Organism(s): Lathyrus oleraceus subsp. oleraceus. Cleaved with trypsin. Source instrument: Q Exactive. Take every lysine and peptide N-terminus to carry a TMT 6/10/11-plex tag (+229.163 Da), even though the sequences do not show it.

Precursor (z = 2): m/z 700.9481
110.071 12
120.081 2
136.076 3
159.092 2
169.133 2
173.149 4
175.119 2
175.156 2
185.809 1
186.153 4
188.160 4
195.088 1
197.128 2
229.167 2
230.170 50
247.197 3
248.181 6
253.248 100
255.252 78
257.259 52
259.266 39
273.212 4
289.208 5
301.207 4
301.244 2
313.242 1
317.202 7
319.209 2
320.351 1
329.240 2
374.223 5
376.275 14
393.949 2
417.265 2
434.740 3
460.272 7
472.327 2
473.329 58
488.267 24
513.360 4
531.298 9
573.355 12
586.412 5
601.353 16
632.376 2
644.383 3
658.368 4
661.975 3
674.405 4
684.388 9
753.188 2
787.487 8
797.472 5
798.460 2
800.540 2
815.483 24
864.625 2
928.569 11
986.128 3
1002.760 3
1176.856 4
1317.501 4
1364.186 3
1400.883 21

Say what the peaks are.
230.170 is tag ion; 289.208 is a1; 317.202 is b1; 374.223 is b2; 376.275 is y1; 460.272 is a3; 473.329 is y2; 488.267 is b3; 573.355 is a4; 586.412 is y3; 601.353 is b4; 684.388 is b5-H2O; 787.487 is a6; 797.472 is b6-H2O; 798.460 is b6-NH3; 800.540 is y5; 815.483 is b6; 928.569 is b7; 1400.883 is parent

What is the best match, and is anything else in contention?
SGNITLLPK [99%]